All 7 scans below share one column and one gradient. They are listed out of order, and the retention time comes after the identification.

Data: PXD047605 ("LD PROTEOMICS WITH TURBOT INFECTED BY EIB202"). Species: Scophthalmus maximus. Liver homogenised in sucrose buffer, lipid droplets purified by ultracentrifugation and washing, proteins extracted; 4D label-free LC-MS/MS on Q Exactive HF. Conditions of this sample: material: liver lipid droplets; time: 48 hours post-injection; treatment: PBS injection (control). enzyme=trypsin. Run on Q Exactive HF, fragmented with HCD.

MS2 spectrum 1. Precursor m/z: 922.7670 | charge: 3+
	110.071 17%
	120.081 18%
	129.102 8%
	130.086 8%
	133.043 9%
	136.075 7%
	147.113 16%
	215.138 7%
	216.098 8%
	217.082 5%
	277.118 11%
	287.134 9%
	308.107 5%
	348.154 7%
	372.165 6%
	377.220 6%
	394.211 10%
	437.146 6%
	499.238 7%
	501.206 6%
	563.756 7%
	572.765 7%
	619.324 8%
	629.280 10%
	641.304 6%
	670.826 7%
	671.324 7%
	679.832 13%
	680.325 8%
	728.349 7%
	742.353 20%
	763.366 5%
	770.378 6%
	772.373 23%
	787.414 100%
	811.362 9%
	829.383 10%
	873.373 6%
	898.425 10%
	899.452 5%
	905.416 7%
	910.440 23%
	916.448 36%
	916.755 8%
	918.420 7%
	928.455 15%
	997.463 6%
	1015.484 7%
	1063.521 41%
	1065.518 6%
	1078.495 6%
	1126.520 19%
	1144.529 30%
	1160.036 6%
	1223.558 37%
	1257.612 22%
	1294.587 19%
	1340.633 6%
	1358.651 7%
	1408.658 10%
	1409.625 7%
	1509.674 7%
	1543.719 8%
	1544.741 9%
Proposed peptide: AYHEQLSVSEITNAC(+57.02)FEPANQMVK
Posterior probability: 0.99
Peak labels: 147.113 [y1]; 377.220 [y3]; 619.324 [y5]; 787.414 [y7]; 394.211 [y7^2+]; 916.448 [y8]; 1063.521 [y9]; 1223.558 [y10]; 1294.587 [y11]; 1408.658 [y12]; 1509.674 [y13]; 372.165 [b3]; 501.206 [b4]; 629.280 [b5]; 742.353 [b6]; 829.383 [b7]; 928.455 [b8]; 1015.484 [b9]; 1144.529 [b10]; 572.765 [b10^2+]; 1257.612 [b11]; 1358.651 [b12]; 679.832 [b12^2+]; 1543.719 [b14]; 772.373 [b14^2+]; 129.102 [y1-H2O]; 130.086 [y1-NH3]; 770.378 [y7-NH3]; 811.362 [b7-H2O]; 910.440 [b8-H2O]; 997.463 [b9-H2O]; 499.238 [b9-H2O^2+]; 1126.520 [b10-H2O]; 563.756 [b10-H2O^2+]; 1340.633 [b12-H2O]; 670.826 [b12-H2O^2+]; 671.324 [b12-NH3^2+]; 728.349 [b13-NH3^2+]; 763.366 [b14-H2O^2+]; 916.755 [p-H2O^3+]; 215.138 [int. IT]; 216.098 [int. TN]; 217.082 [int. SE]; 277.118 [int. FE]; 287.134 [int. TNA]; 308.107 [int. C(+57.02)F]; 437.146 [int. C(+57.02)FE]; 641.304 [int. PANQMV]; 110.071 [H immonium]; 120.081 [F immonium]; 133.043 [C(cam) immonium]; 136.075 [Y immonium]
Retention time: 49.4 min

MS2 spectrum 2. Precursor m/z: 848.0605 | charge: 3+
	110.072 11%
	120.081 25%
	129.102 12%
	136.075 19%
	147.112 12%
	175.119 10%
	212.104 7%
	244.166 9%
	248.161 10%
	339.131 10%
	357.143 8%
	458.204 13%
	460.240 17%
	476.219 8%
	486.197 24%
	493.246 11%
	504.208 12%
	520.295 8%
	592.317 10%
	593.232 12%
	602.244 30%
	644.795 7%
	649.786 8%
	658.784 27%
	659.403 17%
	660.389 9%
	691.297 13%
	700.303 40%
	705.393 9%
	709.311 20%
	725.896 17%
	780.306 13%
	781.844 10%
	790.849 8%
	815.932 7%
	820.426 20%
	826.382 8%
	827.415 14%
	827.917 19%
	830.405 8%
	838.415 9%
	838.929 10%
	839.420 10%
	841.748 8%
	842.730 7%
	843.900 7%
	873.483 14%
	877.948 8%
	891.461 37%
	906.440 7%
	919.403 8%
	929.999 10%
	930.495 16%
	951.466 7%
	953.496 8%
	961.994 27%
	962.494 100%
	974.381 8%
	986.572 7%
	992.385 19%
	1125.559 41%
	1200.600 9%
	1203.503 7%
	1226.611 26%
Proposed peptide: EDFGGHHPDPNLTYAADLVNTMK
Posterior probability: 0.99
Peak labels: 147.112 [y1]; 493.246 [y4]; 592.317 [y5]; 705.393 [y6]; 820.426 [y7]; 891.461 [y8]; 962.494 [y9]; 1125.559 [y10]; 1226.611 [y11]; 780.306 [b7]; 992.385 [b9]; 1203.503 [b11]; 602.244 [b11^2+]; 658.784 [b12^2+]; 709.311 [b13^2+]; 790.849 [b14^2+]; 919.403 [b17^2+]; 129.102 [y1-H2O]; 476.219 [y4-NH3]; 974.381 [b9-H2O]; 593.232 [b11-H2O^2+]; 649.786 [b12-H2O^2+]; 700.303 [b13-H2O^2+]; 781.844 [b14-H2O^2+]; 212.104 [int. PN]; 110.072 [H immonium]; 120.081 [F immonium]; 136.075 [Y immonium]
Retention time: 51.2 min

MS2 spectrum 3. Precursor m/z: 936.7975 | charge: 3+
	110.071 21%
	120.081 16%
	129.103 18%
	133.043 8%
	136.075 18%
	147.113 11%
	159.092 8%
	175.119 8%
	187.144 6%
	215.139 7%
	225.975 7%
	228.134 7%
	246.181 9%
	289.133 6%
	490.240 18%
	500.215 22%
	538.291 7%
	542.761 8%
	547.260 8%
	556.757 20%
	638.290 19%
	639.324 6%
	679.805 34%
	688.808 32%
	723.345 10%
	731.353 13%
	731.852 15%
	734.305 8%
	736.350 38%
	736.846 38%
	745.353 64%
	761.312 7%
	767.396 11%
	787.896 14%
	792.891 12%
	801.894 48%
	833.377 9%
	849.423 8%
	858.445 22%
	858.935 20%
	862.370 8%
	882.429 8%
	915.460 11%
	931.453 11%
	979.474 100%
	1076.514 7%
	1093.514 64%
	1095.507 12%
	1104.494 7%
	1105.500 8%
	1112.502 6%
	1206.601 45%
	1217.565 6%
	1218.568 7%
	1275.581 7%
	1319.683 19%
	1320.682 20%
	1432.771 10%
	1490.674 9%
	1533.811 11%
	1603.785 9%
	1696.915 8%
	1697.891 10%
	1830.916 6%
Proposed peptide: C(+57.02)KDDELTHLYTLILNPDQTYEVK
Posterior probability: 0.99
Peak labels: 147.113 [y1]; 246.181 [y2]; 538.291 [y4]; 767.396 [y6]; 882.429 [y7]; 979.474 [y8]; 490.240 [y8^2+]; 1093.514 [y9]; 547.260 [y9^2+]; 1206.601 [y10]; 1319.683 [y11]; 1432.771 [y12]; 1533.811 [y13]; 289.133 [b2]; 761.312 [b6]; 862.370 [b7]; 500.215 [b8^2+]; 1112.502 [b9]; 556.757 [b9^2+]; 1275.581 [b10]; 638.290 [b10^2+]; 688.808 [b11^2+]; 745.353 [b12^2+]; 801.894 [b13^2+]; 858.445 [b14^2+]; 915.460 [b15^2+]; 129.103 [y1-H2O]; 679.805 [b11-H2O^2+]; 736.350 [b12-H2O^2+]; 736.846 [b12-NH3^2+]; 792.891 [b13-H2O^2+]; 849.423 [b14-H2O^2+]; 1076.514 [b18-H2O^2+]; 133.043 [a1]; 187.144 [int. LT-CO]; 215.139 [int. LT]; 228.134 [int. LN]; 110.071 [H immonium]; 136.075 [Y immonium]; 1320.682 [y11 13C]
Retention time: 68.5 min

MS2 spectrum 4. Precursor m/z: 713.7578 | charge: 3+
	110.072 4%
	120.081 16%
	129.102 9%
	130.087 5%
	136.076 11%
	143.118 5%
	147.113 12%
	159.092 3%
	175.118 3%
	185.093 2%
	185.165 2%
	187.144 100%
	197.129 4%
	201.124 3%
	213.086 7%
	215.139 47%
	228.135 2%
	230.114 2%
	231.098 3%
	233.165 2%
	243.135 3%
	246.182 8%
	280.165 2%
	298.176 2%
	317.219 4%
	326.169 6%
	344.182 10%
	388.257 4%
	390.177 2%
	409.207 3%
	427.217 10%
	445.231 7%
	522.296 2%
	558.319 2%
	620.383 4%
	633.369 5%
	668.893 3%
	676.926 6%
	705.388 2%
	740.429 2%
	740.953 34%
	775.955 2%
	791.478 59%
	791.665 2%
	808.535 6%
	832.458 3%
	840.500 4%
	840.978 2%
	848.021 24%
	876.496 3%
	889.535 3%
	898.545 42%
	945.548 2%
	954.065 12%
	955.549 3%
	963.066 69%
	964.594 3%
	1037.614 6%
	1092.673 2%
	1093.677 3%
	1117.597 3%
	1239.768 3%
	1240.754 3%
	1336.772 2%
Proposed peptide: TLETLTGALFQRPPLIAAVK
Posterior probability: 0.99
Peak labels: 147.113 [y1]; 246.182 [y2]; 317.219 [y3]; 388.257 [y4]; 808.535 [y8]; 1239.768 [y11]; 620.383 [y11^2+]; 676.926 [y12^2+]; 740.953 [y14^2+]; 791.478 [y15^2+]; 848.021 [y16^2+]; 898.545 [y17^2+]; 963.066 [y18^2+]; 215.139 [b2]; 344.182 [b3]; 445.231 [b4]; 558.319 [b5]; 129.102 [y1-H2O]; 130.087 [y1-NH3]; 889.535 [y17-H2O^2+]; 954.065 [y18-H2O^2+]; 197.129 [b2-H2O]; 326.169 [b3-H2O]; 427.217 [b4-H2O]; 187.144 [a2]; 213.086 [int. ET-H2O]; 230.114 [int. TGA]; 231.098 [int. ET]; 243.135 [int. LE]; 120.081 [F immonium]
Retention time: 74.1 min

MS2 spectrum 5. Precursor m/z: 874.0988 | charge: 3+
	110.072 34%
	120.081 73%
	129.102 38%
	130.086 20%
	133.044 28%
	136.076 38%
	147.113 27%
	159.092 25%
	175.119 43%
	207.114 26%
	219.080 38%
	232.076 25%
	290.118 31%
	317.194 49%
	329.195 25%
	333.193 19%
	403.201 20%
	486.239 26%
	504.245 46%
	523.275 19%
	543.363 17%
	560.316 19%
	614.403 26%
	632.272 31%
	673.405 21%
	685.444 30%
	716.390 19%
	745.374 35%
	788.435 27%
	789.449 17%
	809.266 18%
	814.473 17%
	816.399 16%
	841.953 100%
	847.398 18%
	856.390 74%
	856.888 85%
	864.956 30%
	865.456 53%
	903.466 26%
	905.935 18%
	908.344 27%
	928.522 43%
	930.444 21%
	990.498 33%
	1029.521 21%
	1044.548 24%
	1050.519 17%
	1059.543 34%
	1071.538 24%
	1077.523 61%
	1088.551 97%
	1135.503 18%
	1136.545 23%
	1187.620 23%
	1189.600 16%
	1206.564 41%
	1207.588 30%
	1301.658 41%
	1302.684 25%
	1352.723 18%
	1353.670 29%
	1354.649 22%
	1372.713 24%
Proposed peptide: M(+15.99)AALTPGFSGADIANVC(+57.02)NEAALIAAR
Posterior probability: 0.99
Peak labels: 175.119 [y1]; 317.194 [y3]; 543.363 [y5]; 614.403 [y6]; 685.444 [y7]; 814.473 [y8]; 928.522 [y9]; 1088.551 [y10]; 1187.620 [y11]; 1301.658 [y12]; 1372.713 [y13]; 219.080 [b2]; 290.118 [b3]; 403.201 [b4]; 504.245 [b5]; 1135.503 [b12]; 1071.538 [y10-NH3]; 1050.519 [y21-NH3^2+]; 486.239 [b5-H2O]; 120.081 [F immonium]; 133.044 [C(cam) immonium]
Likely interfering peptide: AC(+57.02)MEEGMVPTC(+57.02)FESSDDLGGLWK, 3+, precursor 873.70. Ions: 147.113 [y1]; 232.076 [b2]; 333.193 [y2]; 560.316 [y5]; 673.405 [y6]; 788.435 [y7]; 809.266 [b7]; 1077.523 [y10]; 1206.564 [y11]
Retention time: 69.9 min

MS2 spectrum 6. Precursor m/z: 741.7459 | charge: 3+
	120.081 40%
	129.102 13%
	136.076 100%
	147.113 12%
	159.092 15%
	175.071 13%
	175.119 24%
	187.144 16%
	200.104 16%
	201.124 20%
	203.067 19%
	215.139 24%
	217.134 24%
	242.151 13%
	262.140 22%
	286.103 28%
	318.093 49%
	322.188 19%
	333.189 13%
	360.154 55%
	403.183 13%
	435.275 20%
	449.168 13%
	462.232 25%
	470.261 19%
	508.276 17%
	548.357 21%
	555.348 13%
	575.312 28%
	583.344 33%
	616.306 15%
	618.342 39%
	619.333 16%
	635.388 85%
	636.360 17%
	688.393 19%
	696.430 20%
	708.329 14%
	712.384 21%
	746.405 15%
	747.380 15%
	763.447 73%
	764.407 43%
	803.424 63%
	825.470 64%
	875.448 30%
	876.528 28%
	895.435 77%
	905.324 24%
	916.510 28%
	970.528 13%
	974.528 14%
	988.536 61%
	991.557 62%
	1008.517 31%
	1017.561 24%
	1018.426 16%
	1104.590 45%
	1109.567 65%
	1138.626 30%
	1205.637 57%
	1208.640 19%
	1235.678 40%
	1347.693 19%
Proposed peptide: IPTTGIIEYPFDLQSIIFR
Posterior probability: 0.90
Peak labels: 175.119 [y1]; 322.188 [y2]; 435.275 [y3]; 548.357 [y4]; 635.388 [y5]; 763.447 [y6]; 876.528 [y7]; 991.557 [y8]; 1138.626 [y9]; 1235.678 [y10]; 618.342 [y10^2+]; 470.261 [b5]; 583.344 [b6]; 696.430 [b7]; 825.470 [b8]; 988.536 [b9]; 1347.693 [b12]; 974.528 [y8-NH3]; 970.528 [b9-H2O]; 555.348 [a6]; 201.124 [int. SI]; 242.151 [int. LQ]; 360.154 [int. PFD]; 120.081 [F immonium]; 136.076 [Y immonium]
Likely interfering peptide: SDDITEDELVTLMQQFVDK, 3+, precursor 742.69. Ions: 147.113 [y1]; 203.067 [b2]; 262.140 [y2]; 318.093 [b3]; 508.276 [y4]; 895.435 [y7]; 1008.517 [y8]; 1018.426 [b9]; 1109.567 [y9]; 1208.640 [y10]
Retention time: 86.1 min

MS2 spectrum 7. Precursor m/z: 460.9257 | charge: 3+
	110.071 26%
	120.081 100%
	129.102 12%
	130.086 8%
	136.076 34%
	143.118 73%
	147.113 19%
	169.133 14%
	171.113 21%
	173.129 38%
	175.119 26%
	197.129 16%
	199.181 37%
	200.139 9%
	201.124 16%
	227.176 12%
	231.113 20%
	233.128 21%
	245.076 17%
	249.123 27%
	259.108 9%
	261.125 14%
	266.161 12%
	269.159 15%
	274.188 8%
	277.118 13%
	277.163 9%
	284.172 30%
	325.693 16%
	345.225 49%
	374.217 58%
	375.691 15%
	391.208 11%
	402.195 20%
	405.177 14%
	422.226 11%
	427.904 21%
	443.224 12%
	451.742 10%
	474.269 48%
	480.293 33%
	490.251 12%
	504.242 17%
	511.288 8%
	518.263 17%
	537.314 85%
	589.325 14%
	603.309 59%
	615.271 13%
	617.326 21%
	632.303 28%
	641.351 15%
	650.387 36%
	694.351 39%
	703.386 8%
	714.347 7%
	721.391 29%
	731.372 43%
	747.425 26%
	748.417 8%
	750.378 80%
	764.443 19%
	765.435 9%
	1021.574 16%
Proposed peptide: VPYSGINIGPVHK
Posterior probability: 0.99
Peak labels: 147.113 [y1]; 284.172 [y2]; 480.293 [y4]; 537.314 [y5]; 269.159 [y5^2+]; 650.387 [y6]; 764.443 [y7]; 1021.574 [y10]; 511.288 [y10^2+]; 641.351 [y12^2+]; 427.904 [y12^3+]; 197.129 [b2]; 504.242 [b5]; 617.326 [b6]; 731.372 [b7]; 129.102 [y1-H2O]; 130.086 [y1-NH3]; 266.161 [y2-H2O]; 747.425 [y7-NH3]; 374.217 [y7-NH3^2+]; 714.347 [b7-NH3]; 169.133 [a2]; 391.208 [int. GPVH]; 405.177 [int. PYSG]; 518.263 [int. PYSGI]; 632.303 [int. PYSGIN]; 110.071 [H immonium]; 136.076 [Y immonium]
Retention time: 28.8 min